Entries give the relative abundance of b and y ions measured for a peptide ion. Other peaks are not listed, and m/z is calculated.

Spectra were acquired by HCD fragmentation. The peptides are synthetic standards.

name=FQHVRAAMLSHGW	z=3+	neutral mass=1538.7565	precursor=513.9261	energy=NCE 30
peak_mz | Relative | ion
205.097 | 73.0 | y1
262.119 | 24.0 | y2
276.134 | 40.0 | b2
334.685 | 6.0 | b5++
370.204 | 7.0 | b6++
399.178 | 15.0 | y3
405.722 | 10.0 | b7++
413.193 | 10.0 | b3
471.242 | 8.0 | b8++
486.210 | 9.0 | y4
512.262 | 2.0 | b4
514.758 | 12.0 | y9++
527.784 | 7.0 | b9++
564.293 | 22.0 | y10++
571.300 | 9.0 | b10++
599.294 | 7.0 | y5
632.822 | 100.0 | y11++
639.830 | 2.0 | b11++
668.341 | 6.0 | b12++
696.851 | 14.0 | y12++
730.334 | 5.0 | y6
801.371 | 1.0 | y7
810.437 | 3.0 | b7
872.408 | 2.0 | y8
941.477 | 2.0 | b8
1054.562 | 2.0 | b9
1141.594 | 5.0 | b10

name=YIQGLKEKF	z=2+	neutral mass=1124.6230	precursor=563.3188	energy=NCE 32
peak_mz | Relative | ion
166.086 | 40.0 | y1
277.155 | 35.0 | b2
294.181 | 15.0 | y2
405.213 | 11.0 | b3
416.732 | 38.0 | b7++
423.224 | 9.0 | y3
425.245 | 23.0 | y7++
481.787 | 16.0 | y8++
551.319 | 14.0 | y4
721.424 | 65.0 | y6
832.456 | 100.0 | b7
849.483 | 55.0 | y7
962.567 | 12.0 | y8

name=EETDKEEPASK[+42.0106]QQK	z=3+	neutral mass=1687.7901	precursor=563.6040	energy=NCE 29
peak_mz | Relative | ion
147.113 | 9.0 | y1
259.092 | 13.0 | b2
275.171 | 7.0 | y2
287.171 | 1.0 | y4++
330.687 | 11.0 | y5++
403.230 | 13.0 | y3
414.732 | 82.0 | y7++
573.336 | 21.0 | y4
603.262 | 15.0 | b5
607.822 | 8.0 | y10++
660.367 | 100.0 | y5
665.336 | 8.0 | y11++
715.860 | 32.0 | y12++
731.405 | 38.0 | y6
780.381 | 5.0 | y13++
828.457 | 50.0 | y7
861.347 | 13.0 | b7
957.500 | 4.0 | y8
1086.543 | 1.0 | y9

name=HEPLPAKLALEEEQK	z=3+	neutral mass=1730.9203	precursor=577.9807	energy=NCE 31
peak_mz | Relative | ion
147.113 | 24.0 | y1
267.109 | 100.0 | b2
275.171 | 13.0 | y2
287.653 | 2.0 | b5++
364.162 | 9.0 | b3
387.219 | 4.0 | b7++
404.214 | 6.0 | y3
443.761 | 11.0 | b8++
477.246 | 36.0 | b4
479.279 | 11.0 | b9++
480.256 | 3.0 | y8++
533.257 | 16.0 | y4
535.821 | 2.0 | b10++
544.303 | 8.0 | y9++
574.298 | 3.0 | b5
579.822 | 2.0 | y10++
600.343 | 2.0 | b11++
628.348 | 51.0 | y11++
645.336 | 39.0 | b6
662.299 | 15.0 | y5
664.864 | 3.0 | b12++
684.890 | 8.0 | y12++
729.385 | 4.0 | b13++
733.417 | 46.0 | y13++
773.430 | 10.0 | b7
775.383 | 35.0 | y6
793.415 | 4.0 | b14++
797.938 | 5.0 | y14++
846.420 | 55.0 | y7
959.504 | 34.0 | y8
1087.599 | 2.0 | y9
1158.636 | 3.0 | y10
1255.689 | 13.0 | y11

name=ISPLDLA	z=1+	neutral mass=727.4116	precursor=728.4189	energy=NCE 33
peak_mz | Relative | ion
201.123 | 18.0 | b2
203.139 | 5.0 | y2
298.176 | 13.0 | b3
318.166 | 9.0 | y3
411.260 | 38.0 | b4
431.250 | 8.0 | y4
526.287 | 26.0 | b5
528.303 | 100.0 | y5
615.335 | 16.0 | y6
639.371 | 11.0 | b6

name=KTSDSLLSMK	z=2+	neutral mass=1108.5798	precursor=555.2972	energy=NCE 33
peak_mz | Relative | ion
147.113 | 51.0 | y1
230.150 | 9.4 | b2
278.153 | 32.1 | y2
365.185 | 71.7 | y3
416.724 | 1.9 | b8++
432.209 | 9.4 | b4
478.269 | 34.0 | y4
519.241 | 5.7 | b5
591.353 | 9.4 | y5
632.325 | 18.9 | b6
678.385 | 32.1 | y6
745.409 | 11.3 | b7
793.412 | 15.1 | y7
832.441 | 13.2 | b8
880.444 | 83.0 | y8
963.482 | 20.8 | b9
981.492 | 100.0 | y9

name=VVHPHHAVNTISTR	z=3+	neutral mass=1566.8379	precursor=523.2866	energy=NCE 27
peak_mz | Relative | ion
175.119 | 2.0 | y1
199.144 | 10.0 | b2
336.203 | 39.0 | b3
354.190 | 22.0 | b6++
363.199 | 13.0 | y3
389.709 | 37.0 | b7++
439.243 | 15.0 | b8++
476.283 | 10.0 | y4
496.265 | 9.0 | b9++
499.773 | 23.0 | y9++
546.789 | 5.0 | b10++
568.302 | 20.0 | y10++
570.315 | 10.0 | b5
577.330 | 11.0 | y5
616.828 | 100.0 | y11++
685.358 | 26.0 | y12++
691.373 | 41.0 | y6
707.374 | 5.0 | b6
734.892 | 6.0 | y13++
778.411 | 3.0 | b7
790.442 | 24.0 | y7
861.479 | 16.0 | y8
998.538 | 15.0 | y9
1135.597 | 5.0 | y10

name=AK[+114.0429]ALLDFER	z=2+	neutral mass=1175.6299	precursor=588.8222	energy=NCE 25
peak_mz | Relative | ion
175.119 | 5.0 | y1
304.162 | 3.0 | y2
314.182 | 38.0 | b2
385.219 | 19.0 | b3
437.245 | 1.0 | b7++
451.230 | 13.0 | y3
498.303 | 14.0 | b4
553.304 | 22.0 | y8++
566.257 | 22.0 | y4
611.388 | 11.0 | b5
679.341 | 30.0 | y5
726.414 | 6.0 | b6
792.425 | 35.0 | y6
863.462 | 100.0 | y7
873.483 | 2.0 | b7
1002.525 | 2.0 | b8

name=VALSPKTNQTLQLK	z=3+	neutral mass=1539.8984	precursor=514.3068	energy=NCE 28
peak_mz | Relative | ion
147.113 | 5.0 | y1
171.113 | 21.0 | b2
260.197 | 4.0 | y2
284.197 | 4.0 | b3
371.229 | 4.0 | b4
388.255 | 2.0 | y3
470.267 | 1.0 | b9++
501.340 | 3.0 | y4
537.319 | 3.0 | y9++
577.332 | 6.0 | b11++
585.846 | 100.0 | y10++
602.387 | 10.0 | y5
629.362 | 31.0 | y11++
641.362 | 1.0 | b12++
685.904 | 10.0 | y12++
721.422 | 8.0 | y13++
730.446 | 5.0 | y6
1073.631 | 2.0 | y9
1170.684 | 6.0 | y10
1257.716 | 1.0 | y11

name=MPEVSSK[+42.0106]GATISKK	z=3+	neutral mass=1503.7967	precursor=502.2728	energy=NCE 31
peak_mz | Relative | ion
147.113 | 8.0 | y1
229.101 | 4.0 | b2
275.208 | 6.0 | y2
288.689 | 5.0 | y5++
324.208 | 4.0 | y6++
352.719 | 6.0 | y7++
358.143 | 9.0 | b3
362.240 | 19.0 | y3
401.194 | 2.0 | b7++
429.705 | 4.0 | b8++
437.771 | 7.0 | y8++
457.212 | 7.0 | b4
475.324 | 13.0 | y4
481.287 | 6.0 | y9++
524.803 | 18.0 | y10++
544.244 | 5.0 | b5
574.338 | 22.0 | y11++
576.372 | 28.0 | y5
631.276 | 3.0 | b6
638.859 | 19.0 | y12++
647.409 | 10.0 | y6
687.385 | 100.0 | y13++
704.430 | 50.0 | y7
858.403 | 5.0 | b8
874.536 | 5.0 | y8
961.568 | 7.0 | y9
1048.600 | 17.0 | y10
1147.668 | 8.0 | y11
1276.711 | 2.0 | y12

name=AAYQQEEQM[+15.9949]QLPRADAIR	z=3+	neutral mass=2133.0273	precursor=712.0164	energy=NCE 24
peak_mz | Relative | ion
143.081 | 5.0 | b2
175.119 | 2.0 | y1
306.145 | 10.0 | b3
359.240 | 5.0 | y3
399.733 | 22.0 | y7++
434.203 | 11.0 | b4
456.275 | 9.0 | y8++
520.304 | 6.0 | y9++
562.262 | 10.0 | b5
593.822 | 11.0 | y10++
657.851 | 21.0 | y11++
691.305 | 6.0 | b6
722.372 | 45.0 | y12++
786.894 | 72.0 | y13++
820.347 | 2.0 | b7
850.923 | 100.0 | y14++
914.952 | 32.0 | y15++
996.484 | 14.0 | y16++
1336.584 | 2.0 | b11

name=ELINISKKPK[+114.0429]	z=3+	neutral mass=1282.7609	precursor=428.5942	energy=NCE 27
peak_mz | Relative | ion
179.608 | 2.0 | y2++
243.134 | 5.0 | b2
261.156 | 4.0 | y1
307.703 | 2.0 | y4++
351.219 | 18.0 | y5++
358.208 | 33.0 | y2
407.761 | 29.0 | y6++
464.782 | 100.0 | y7++
470.261 | 6.0 | b4
486.303 | 12.0 | y3
512.313 | 4.0 | b9++
521.324 | 100.0 | y8++
577.866 | 10.0 | y9++
583.345 | 1.0 | b5
614.398 | 8.0 | y4
701.430 | 39.0 | y5
814.515 | 10.0 | y6
928.557 | 3.0 | y7

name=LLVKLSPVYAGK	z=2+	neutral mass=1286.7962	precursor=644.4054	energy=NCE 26
peak_mz | Relative | ion
147.113 | 8.0 | y1
204.134 | 27.0 | y2
227.175 | 83.0 | b2
275.171 | 24.0 | y3
326.244 | 23.0 | b3
438.235 | 19.0 | y4
454.339 | 12.0 | b4
481.787 | 43.0 | y9++
507.323 | 3.0 | b9++
531.321 | 91.0 | y10++
542.842 | 1.0 | b10++
567.423 | 33.0 | b5
587.863 | 27.0 | y11++
634.356 | 38.0 | y6
654.455 | 19.0 | b6
721.388 | 83.0 | y7
834.472 | 100.0 | y8
850.576 | 17.0 | b8
962.567 | 64.0 | y9
1013.639 | 12.0 | b9
1061.635 | 40.0 | y10
1084.677 | 13.0 | b10
1141.698 | 7.0 | b11

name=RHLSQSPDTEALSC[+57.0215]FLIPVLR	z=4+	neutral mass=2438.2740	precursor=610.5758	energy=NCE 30
peak_mz | Relative | ion
175.119 | 6.0 | y1
242.666 | 14.0 | y4++
288.203 | 3.0 | y2
299.208 | 1.0 | y5++
355.191 | 4.0 | b6++
387.271 | 4.0 | y3
407.251 | 5.0 | b3
408.199 | 4.0 | b11+++
445.893 | 3.0 | b12+++
461.230 | 4.0 | b8++
474.904 | 1.0 | b13+++
484.324 | 100.0 | y4
494.283 | 1.0 | b4
511.754 | 5.0 | b9++
576.276 | 24.0 | b10++
577.270 | 3.0 | b15+++
597.408 | 30.0 | y5
611.794 | 56.0 | b11++
622.342 | 5.0 | b5
668.336 | 22.0 | b12++
709.374 | 10.0 | b6
710.492 | 20.0 | y6
711.852 | 11.0 | b13++
791.868 | 11.0 | b14++
857.561 | 14.0 | y7
865.402 | 11.0 | b15++
921.454 | 3.0 | b8
921.944 | 8.0 | b16++
1017.591 | 6.0 | y8
1104.623 | 4.0 | y9
1151.544 | 1.0 | b10
1222.581 | 5.0 | b11
1335.665 | 2.0 | b12